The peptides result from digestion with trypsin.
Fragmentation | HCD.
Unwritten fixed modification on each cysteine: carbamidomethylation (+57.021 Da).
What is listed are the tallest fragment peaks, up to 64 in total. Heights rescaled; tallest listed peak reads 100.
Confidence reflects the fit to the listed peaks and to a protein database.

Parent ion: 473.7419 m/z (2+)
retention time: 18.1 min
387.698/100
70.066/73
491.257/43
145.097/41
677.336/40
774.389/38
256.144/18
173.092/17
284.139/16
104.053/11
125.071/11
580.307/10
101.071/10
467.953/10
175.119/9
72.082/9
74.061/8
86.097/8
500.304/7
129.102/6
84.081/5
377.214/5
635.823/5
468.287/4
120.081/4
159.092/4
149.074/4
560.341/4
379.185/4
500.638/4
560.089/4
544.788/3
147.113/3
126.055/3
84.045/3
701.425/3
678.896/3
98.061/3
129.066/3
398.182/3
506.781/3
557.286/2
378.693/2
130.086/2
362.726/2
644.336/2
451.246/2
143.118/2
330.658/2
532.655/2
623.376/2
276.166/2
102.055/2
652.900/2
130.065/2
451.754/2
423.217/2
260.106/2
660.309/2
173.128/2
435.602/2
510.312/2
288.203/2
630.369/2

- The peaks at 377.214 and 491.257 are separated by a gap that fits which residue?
  Here the gap is 114.043, a match for asparagine (N) with its residue mass of 114.043.

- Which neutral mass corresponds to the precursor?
  Computed: 945.469 Da. Method: (m/z − 1.00728) × 2.

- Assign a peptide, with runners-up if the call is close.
  TAPWNTTR
Posterior probability: 0.99
Not ruled out: nothing close

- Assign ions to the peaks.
  y1 175.119
y2 276.166
y3 377.214
y4 491.257
y5 677.336
y6 774.389
y6++ 387.698
y7++ 423.217
b2 173.092
y5-NH3 660.309
y5-NH3++ 330.658
y6-H2O++ 378.693
y6-NH3++ 379.185
a1 74.061
a2 145.097
int PW-CO 256.144
int PW 284.139
int PWN 398.182
immonium P 70.066
immonium W 159.092

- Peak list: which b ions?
  b2.

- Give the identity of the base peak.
  m/z: 387.698 | Ion: y6++ | Description: the last 6 residues (PWNTTR), charge 2+